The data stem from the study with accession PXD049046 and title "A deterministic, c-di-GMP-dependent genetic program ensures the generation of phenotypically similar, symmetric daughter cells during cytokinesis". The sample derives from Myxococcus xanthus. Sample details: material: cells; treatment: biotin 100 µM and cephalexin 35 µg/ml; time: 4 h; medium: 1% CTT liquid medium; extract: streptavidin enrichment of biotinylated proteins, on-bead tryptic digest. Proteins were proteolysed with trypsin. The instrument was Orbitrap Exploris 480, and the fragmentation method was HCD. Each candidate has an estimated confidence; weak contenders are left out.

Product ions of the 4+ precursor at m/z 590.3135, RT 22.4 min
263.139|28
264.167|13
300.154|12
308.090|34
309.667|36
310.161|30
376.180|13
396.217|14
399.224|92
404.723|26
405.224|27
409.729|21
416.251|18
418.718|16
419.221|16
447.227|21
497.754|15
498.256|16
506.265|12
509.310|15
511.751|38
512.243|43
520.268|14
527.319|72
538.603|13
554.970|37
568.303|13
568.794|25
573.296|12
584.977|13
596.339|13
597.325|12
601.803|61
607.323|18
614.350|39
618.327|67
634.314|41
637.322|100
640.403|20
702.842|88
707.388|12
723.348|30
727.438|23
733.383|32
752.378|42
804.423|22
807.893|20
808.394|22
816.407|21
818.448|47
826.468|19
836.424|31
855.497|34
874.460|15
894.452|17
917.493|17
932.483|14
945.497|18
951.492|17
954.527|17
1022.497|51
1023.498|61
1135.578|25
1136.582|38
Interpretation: LKVGDTIQVMAGAEASEKNPATK (90%)
Calculated monoisotopic mass: 2357.2261 Da
Error: -0.5 ppm
Bonds covered: 10 of 22
Protein's organism: Myxococcus xanthus
Neutral mass: 2357.225 Da
Assignments: 416.251 [y4], 874.460 [y8], 945.497 [y9], 573.296 [y11++], 601.803 [y12++], 637.322 [y13++], 702.842 [y14++], 752.378 [y15++], 816.407 [y16++], 614.350 [b6], 727.438 [b7], 855.497 [b8], 399.224 [y4-NH3], 807.893 [y16-NH3++], 596.339 [b6-H2O], 597.325 [b6-NH3], 808.394 [y16-NH3++ isotope]
Another precursor seems to contribute: IDFAVSDSIGR/2 at m/z 590.30, with 447.227 [b4], 634.314 [y6], 733.383 [y7], 804.423 [y8], 951.492 [y9]